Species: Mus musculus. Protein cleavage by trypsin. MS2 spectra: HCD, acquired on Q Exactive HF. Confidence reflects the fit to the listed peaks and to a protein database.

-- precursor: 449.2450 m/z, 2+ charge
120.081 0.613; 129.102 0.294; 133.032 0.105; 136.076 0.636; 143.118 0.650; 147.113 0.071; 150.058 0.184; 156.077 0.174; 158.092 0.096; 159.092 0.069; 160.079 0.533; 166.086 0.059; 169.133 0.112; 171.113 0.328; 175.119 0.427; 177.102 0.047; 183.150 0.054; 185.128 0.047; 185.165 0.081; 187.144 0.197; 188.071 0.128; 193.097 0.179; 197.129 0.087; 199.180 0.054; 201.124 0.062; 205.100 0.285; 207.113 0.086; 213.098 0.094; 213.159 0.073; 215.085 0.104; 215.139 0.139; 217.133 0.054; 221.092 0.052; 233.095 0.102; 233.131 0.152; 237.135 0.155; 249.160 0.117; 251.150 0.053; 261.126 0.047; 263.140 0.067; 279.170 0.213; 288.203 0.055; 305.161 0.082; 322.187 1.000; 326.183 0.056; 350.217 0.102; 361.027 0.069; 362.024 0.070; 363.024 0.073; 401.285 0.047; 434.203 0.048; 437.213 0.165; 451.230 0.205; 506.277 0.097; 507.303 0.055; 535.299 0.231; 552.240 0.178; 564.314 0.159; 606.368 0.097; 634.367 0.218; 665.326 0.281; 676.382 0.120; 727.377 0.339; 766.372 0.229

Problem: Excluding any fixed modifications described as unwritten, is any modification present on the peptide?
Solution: No, nothing to report.

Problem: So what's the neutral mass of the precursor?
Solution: 896.475 Da = 2 × (m/z − 1.00728).

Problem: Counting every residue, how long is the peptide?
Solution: 7 residues long.

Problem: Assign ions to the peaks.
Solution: 175.119 = y1, 322.187 = y2, 451.230 = y3, 564.314 = y4, 727.377 = y5, 171.113 = b2, 158.092 = y1-NH3, 305.161 = y2-NH3, 434.203 = y3-NH3, 143.118 = a2, 193.097 = int. GY-CO, 221.092 = int. GY, 120.081 = imm F, 136.076 = imm Y

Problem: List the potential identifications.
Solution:
1. IGYLEFR | 0.99

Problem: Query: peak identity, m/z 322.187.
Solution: Peak m/z 322.187 -> y2: the last 2 residues (FR), charge 1+.

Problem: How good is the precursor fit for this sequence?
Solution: The theoretical m/z is 449.2451, which gives an error of -0.2 ppm.